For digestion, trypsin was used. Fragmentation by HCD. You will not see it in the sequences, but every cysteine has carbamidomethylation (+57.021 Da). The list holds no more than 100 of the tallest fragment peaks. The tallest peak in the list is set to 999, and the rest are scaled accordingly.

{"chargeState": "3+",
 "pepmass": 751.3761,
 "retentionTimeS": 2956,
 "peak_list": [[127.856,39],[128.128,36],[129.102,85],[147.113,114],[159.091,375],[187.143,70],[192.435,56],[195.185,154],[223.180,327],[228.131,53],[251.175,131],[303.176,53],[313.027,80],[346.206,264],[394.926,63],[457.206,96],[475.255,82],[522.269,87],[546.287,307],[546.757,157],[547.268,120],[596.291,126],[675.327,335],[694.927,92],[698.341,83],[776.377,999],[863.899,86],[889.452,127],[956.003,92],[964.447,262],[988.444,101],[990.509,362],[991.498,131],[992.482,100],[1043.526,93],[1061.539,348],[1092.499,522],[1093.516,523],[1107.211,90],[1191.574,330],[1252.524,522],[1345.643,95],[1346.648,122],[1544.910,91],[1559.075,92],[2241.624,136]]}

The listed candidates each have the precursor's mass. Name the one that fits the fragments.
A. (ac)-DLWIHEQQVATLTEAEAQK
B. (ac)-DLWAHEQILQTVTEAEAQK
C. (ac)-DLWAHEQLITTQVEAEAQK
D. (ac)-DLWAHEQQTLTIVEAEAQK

Answer: A

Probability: 99%
Peak identities:
- 129.102: y(1)-H2O
- 147.113: y(1)
- 159.091: immonium W
- 228.131: internal-QV
- 346.206: y(3)
- 457.206: b(3)
- 475.255: y(4)
- 522.269: y(10)-H2O 2+
- 546.287: y(5)
- 546.757: b(8) 2+
- 596.291: b(9) 2+
- 675.327: y(6)
- 776.377: y(7)
- 889.452: y(8)
- 964.447: b(7)
- 990.509: y(9)
- 991.498: y(17) 2+
- 1043.526: y(10)-H2O
- 1061.539: y(10)
- 1092.499: b(8)
- 1191.574: b(9)
- 1345.643: b(11)-H2O
- 1346.648: b(11)-NH3